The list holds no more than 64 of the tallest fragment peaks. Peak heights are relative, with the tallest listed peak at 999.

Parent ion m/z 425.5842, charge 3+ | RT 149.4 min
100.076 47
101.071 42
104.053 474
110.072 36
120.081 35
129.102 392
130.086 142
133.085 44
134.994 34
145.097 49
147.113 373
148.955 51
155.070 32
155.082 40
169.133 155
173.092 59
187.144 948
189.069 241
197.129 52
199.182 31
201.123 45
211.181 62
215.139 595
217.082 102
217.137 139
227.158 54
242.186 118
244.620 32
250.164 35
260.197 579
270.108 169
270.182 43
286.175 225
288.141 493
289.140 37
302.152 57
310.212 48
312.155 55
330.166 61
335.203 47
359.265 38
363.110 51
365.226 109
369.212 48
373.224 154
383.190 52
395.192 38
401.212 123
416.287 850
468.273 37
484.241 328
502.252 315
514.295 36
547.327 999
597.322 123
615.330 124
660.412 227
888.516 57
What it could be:
1. TLATDILMGVLK (confidence 99%)
Chemical formula: C57H103N13O17S | Mass error: -0.6 ppm | Intensity explained: 77% | Cleavages seen: 10 of 11 | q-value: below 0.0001 | Source protein: ATP-dependent RNA helicase DHX15 (DHX15, O43143) | Protein's organism: Homo sapiens
Peak labels: 104.053 [imm. M], 129.102 [y1-H2O+], 130.086 [y1-NH3+], 145.097 [int AT-CO], 147.113 [y1+], 155.082 [int AT-H2O], 173.092 [int AT], 187.144 [a2+], 189.069 [int MG], 197.129 [b2-H2O+], 215.139 [b2+], 217.082 [int TD], 242.186 [y2-H2O+], 260.197 [y2+], 270.182 [int GVL], 286.175 [b3+], 302.152 [int LMG], 312.155 [int TDI-H2O], 330.166 [int TDI], 359.265 [y3+], 369.212 [b4-H2O+], 416.287 [y4+], 484.241 [b5-H2O+], 502.252 [b5+], 547.327 [y5+], 597.322 [b6-H2O+], 615.330 [b6+], 660.412 [y6+], 888.516 [y8+]

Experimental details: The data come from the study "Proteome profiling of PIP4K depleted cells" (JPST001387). The biological material was derived from Homo sapiens. Sample details: strain: U2OS; material: cells. Digestion enzyme: trypsin. Data acquired on Q Exactive.